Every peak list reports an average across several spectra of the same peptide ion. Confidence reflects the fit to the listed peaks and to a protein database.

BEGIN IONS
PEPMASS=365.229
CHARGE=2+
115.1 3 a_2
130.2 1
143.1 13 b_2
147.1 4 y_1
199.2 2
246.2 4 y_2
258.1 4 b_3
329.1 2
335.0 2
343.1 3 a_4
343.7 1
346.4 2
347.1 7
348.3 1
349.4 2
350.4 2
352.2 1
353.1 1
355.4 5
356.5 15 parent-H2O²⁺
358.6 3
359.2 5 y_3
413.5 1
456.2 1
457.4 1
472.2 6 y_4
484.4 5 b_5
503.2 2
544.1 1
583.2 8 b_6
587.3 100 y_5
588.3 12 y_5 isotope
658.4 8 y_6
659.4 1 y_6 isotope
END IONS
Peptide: AADLIVK
Conf.: firm
PTMs: none; Molecular formula: C33H60N8O10; Calculated monoisotopic mass: 728.4432 Da; Matched intensity: 83%; Source protein: TPR repeat-containing protein P27G11.02 (SPAP27G11.02, Q9P7N6); Protein positions: 173-179; Taxon: Schizosaccharomyces pombe; Order taken from the database: none

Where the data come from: Derived from Schizosaccharomyces pombe. Fragmentation used: CID. Fragment tolerance: 0.5 m/z.